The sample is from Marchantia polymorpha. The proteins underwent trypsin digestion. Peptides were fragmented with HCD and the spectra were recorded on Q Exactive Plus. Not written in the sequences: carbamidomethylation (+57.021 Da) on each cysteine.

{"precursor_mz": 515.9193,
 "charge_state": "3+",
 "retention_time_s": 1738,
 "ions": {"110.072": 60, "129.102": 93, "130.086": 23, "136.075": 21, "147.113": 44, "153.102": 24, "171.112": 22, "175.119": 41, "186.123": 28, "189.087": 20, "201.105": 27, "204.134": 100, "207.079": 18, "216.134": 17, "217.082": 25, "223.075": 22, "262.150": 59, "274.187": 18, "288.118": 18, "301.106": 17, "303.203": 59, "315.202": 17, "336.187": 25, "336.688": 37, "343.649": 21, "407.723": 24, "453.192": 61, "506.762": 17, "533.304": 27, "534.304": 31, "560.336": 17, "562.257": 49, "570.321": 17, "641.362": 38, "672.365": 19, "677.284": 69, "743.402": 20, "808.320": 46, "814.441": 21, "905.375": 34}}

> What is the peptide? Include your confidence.
SKVPSAAPMDGQDSR (prob. 0.90)

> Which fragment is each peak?
mz,ion
175.119,y1+
216.134,b2+
262.150,y2+
315.202,b3+
453.192,y8++
562.257,y5+
570.321,b6+
641.362,b7+
677.284,y6+
808.320,y7+
905.375,y8+

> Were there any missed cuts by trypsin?
Number missed: 1, directly after K2.